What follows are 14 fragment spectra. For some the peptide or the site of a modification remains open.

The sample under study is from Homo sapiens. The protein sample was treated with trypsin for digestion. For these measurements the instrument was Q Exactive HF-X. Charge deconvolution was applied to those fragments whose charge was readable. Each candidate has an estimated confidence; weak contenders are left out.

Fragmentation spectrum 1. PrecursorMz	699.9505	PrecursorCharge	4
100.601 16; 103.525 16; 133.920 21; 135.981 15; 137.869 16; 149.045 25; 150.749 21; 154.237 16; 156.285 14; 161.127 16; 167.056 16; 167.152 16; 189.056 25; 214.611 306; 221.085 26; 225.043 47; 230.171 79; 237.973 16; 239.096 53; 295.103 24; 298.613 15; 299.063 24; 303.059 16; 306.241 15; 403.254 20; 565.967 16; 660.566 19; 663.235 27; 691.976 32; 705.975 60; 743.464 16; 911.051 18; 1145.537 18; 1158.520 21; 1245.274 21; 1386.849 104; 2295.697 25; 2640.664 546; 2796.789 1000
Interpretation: not identified

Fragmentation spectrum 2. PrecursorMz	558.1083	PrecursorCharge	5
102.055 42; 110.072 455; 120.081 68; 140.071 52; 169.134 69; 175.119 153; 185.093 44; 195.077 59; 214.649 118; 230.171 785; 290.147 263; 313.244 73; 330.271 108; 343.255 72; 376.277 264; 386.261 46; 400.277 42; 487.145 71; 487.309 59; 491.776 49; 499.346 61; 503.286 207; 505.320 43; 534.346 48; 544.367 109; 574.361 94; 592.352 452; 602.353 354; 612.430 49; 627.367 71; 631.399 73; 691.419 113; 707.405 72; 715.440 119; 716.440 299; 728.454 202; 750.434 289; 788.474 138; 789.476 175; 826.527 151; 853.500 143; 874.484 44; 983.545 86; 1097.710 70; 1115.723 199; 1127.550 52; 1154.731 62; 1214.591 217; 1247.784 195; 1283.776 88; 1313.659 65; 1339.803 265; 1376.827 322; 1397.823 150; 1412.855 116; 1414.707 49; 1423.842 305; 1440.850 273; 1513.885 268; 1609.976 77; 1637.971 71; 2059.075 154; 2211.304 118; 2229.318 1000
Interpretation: unassigned

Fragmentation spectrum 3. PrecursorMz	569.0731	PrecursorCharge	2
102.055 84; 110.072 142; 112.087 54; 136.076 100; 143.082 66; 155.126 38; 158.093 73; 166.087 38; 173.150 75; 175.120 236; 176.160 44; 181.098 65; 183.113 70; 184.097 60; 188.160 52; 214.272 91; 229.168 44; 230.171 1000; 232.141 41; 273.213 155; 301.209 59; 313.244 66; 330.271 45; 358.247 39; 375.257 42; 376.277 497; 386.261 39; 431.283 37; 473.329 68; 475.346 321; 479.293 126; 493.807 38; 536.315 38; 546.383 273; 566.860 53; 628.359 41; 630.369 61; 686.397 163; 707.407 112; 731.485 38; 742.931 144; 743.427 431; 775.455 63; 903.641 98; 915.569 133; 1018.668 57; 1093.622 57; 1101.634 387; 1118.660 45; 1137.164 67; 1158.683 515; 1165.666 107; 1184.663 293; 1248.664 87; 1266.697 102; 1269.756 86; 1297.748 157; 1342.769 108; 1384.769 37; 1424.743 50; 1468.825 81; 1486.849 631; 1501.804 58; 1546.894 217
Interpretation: no confident match

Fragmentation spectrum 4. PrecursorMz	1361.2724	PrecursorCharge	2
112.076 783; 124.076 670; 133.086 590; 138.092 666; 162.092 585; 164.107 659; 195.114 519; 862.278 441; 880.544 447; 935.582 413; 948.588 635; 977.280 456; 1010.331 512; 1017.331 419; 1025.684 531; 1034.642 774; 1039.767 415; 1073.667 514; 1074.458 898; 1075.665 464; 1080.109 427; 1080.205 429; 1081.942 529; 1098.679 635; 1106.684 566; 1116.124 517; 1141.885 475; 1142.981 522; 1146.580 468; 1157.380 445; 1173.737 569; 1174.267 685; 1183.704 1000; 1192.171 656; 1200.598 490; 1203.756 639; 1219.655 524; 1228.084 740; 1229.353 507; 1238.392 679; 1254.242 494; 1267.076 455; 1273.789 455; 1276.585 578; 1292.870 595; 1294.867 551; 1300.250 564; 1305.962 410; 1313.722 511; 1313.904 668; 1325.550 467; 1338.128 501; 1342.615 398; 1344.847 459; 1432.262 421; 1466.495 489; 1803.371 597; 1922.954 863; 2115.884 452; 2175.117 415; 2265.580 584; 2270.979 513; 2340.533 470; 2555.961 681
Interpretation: unassigned

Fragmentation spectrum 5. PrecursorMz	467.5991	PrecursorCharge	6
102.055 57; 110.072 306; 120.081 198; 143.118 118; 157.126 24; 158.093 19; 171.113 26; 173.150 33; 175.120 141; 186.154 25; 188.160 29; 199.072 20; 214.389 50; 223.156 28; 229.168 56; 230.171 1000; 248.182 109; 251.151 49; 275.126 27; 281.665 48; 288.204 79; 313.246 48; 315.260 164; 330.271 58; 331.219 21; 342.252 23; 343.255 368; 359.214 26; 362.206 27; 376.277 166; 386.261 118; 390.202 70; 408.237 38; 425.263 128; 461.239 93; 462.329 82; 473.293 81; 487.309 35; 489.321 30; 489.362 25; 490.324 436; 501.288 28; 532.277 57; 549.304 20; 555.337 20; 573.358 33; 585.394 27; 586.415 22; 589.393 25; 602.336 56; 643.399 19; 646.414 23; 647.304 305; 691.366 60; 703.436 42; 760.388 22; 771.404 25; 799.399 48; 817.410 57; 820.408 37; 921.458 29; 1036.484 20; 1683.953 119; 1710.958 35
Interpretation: unknown

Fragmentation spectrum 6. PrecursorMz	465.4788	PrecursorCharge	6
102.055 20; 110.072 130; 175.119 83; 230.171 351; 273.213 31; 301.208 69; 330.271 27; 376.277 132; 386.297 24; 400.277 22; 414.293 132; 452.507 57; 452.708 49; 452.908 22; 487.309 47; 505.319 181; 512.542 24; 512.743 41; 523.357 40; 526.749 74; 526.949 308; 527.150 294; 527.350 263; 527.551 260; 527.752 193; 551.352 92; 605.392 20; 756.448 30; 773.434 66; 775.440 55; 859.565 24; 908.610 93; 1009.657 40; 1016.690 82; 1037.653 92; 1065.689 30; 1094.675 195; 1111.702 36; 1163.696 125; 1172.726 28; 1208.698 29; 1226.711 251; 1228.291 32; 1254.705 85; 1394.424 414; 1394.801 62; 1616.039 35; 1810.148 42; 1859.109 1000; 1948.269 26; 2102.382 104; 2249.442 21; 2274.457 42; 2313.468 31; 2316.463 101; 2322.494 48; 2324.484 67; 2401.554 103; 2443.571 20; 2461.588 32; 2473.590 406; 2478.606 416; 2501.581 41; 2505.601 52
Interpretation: no peptide assigned

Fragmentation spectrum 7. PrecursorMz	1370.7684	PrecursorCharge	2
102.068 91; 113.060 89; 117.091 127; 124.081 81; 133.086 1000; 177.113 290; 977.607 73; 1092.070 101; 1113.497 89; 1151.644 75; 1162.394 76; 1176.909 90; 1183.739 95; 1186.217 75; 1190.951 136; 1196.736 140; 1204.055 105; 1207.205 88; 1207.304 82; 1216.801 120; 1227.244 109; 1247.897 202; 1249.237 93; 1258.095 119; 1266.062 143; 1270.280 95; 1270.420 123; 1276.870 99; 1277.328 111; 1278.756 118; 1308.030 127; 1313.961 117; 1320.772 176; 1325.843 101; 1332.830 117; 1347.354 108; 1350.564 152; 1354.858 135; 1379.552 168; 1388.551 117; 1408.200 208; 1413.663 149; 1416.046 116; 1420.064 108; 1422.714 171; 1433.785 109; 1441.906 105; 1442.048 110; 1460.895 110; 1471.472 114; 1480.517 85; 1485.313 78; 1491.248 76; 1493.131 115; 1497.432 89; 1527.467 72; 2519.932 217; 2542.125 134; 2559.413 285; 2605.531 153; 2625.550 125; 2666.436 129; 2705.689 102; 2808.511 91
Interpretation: none found

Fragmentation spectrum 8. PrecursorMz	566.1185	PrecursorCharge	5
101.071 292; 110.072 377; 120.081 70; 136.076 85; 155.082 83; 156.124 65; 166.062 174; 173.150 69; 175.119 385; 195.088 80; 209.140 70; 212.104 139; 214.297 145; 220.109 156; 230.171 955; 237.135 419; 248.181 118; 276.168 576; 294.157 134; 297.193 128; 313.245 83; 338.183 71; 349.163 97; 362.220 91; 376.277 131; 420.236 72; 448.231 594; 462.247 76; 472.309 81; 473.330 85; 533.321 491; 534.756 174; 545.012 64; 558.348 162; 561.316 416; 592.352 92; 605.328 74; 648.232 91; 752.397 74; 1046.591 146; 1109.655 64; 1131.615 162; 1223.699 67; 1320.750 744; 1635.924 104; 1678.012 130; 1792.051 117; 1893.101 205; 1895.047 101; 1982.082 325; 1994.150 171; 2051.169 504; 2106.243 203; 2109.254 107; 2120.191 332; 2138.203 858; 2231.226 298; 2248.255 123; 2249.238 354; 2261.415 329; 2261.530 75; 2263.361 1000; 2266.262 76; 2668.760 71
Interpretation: no peptide assigned

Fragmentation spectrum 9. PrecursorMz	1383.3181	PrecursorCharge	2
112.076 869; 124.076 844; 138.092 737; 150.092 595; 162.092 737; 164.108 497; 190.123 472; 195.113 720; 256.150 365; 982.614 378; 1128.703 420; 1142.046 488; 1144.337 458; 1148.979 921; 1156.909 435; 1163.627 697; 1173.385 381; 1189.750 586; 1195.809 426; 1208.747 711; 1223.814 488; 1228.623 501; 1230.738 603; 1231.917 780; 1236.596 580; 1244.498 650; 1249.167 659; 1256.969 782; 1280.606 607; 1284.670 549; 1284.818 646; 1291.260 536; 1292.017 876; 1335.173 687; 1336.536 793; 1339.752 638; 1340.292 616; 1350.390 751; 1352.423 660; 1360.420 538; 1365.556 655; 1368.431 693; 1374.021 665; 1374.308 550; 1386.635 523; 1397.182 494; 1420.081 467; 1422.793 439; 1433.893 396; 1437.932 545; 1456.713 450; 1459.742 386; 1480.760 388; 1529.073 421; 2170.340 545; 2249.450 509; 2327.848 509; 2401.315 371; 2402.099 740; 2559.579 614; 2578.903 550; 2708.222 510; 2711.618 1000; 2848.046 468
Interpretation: [+229.1629]-IIAMTC[+57.0215]THAALK[+229.1629]RHDLVK[+229.1629] (0.60) or [+229.1629]-MRGTRLALLALVLAAC[+57.0215]GELAPALR (0.10)
The evidence is split between these peptides.
Matched peaks under the best match: 1228.62: b9, 1374.31: p-H2O++

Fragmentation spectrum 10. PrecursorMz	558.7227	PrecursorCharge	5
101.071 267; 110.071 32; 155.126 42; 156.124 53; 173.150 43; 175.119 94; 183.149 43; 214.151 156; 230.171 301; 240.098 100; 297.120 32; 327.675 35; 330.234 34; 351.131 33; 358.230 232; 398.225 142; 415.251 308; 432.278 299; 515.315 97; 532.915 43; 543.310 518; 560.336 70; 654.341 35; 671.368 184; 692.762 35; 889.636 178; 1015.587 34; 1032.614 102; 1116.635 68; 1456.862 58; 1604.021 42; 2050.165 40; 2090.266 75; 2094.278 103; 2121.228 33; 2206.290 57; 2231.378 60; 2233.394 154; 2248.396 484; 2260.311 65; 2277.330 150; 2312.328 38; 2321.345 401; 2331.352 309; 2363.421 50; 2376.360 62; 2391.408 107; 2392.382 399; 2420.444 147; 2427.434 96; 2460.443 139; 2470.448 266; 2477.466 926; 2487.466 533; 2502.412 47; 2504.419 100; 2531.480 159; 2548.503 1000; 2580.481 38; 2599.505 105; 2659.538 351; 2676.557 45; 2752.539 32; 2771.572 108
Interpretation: unidentified

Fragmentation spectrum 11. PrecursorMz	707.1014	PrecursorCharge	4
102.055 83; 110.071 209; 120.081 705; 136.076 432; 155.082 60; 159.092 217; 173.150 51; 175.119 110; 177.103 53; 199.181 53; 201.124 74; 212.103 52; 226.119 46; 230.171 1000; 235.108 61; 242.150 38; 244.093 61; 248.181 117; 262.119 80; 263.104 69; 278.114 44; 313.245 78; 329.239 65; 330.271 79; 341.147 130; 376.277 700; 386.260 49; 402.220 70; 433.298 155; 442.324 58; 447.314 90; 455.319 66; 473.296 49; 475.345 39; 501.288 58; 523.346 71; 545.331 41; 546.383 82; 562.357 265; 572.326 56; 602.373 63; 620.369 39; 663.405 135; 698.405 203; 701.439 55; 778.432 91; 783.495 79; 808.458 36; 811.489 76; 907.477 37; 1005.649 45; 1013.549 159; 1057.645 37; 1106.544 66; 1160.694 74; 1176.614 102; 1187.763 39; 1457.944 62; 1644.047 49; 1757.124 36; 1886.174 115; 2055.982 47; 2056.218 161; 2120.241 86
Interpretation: none found

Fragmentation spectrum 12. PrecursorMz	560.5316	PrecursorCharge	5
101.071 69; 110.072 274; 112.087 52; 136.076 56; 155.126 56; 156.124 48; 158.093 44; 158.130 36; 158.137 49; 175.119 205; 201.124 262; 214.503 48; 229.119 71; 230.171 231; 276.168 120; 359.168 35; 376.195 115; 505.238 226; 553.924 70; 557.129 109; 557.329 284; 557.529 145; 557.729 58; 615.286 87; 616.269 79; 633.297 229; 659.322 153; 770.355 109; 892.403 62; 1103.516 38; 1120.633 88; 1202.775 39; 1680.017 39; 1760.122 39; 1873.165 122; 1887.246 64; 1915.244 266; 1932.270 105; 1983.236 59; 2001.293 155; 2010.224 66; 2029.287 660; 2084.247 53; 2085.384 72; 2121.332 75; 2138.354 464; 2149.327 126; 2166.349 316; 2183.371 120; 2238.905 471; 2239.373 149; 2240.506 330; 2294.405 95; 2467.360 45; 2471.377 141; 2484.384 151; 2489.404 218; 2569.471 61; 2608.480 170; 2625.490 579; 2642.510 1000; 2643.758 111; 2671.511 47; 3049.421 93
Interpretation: none found

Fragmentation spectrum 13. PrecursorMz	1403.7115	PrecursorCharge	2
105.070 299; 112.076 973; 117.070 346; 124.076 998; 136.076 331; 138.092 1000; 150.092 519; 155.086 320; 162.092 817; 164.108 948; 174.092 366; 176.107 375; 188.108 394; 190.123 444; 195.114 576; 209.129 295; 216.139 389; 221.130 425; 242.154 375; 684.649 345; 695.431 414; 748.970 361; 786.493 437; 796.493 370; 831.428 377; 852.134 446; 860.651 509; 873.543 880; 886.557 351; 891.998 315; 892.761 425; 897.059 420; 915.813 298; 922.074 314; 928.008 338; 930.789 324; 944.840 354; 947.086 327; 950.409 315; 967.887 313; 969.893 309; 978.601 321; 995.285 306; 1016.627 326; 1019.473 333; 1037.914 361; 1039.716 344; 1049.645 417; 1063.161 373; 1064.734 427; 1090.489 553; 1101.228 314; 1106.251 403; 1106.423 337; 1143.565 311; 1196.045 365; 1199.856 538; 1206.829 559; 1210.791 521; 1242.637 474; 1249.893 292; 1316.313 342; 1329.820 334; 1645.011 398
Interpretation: unidentified

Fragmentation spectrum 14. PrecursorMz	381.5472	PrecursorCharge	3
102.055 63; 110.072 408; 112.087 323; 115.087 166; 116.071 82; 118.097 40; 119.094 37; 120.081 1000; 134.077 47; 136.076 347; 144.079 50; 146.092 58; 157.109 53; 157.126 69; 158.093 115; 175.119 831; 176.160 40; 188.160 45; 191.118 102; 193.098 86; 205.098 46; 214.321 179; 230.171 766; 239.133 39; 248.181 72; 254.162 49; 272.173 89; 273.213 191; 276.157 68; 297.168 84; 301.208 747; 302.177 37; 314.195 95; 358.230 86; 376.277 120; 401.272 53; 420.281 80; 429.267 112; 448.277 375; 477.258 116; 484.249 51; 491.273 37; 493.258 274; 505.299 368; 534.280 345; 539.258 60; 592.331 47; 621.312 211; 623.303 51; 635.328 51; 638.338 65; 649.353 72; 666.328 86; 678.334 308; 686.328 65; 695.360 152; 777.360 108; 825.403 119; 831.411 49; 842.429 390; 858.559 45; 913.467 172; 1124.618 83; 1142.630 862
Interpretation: [+229.1629]-AFGSGYRR (0.95)
Theoretical neutral mass: 1141.6195 Da
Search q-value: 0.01
Species: Homo sapiens
Order not shown by the fragments: Y6-R7
Matched peaks: 112.09: Imm-R-NH3, 120.08: Imm-F, 136.08: Imm-Y, 157.11: y1-H2O, 158.09: y1-NH3, 175.12: y1, 205.10: internal FG, 230.17: intact tag, 239.13: y3-NH3++, 273.21: a1, 276.16: y4++, 301.21: b1, 314.20: y2-NH3, 420.28: a2, 448.28: b2, 477.26: y3-NH3, 505.30: b3, 534.28: y4-NH3, 592.33: b4, 621.31: y5-NH3, 638.34: y5, 649.35: b5, 678.33: y6-NH3, 695.36: y6, 825.40: y7-NH3, 842.43: y7, 1142.63: p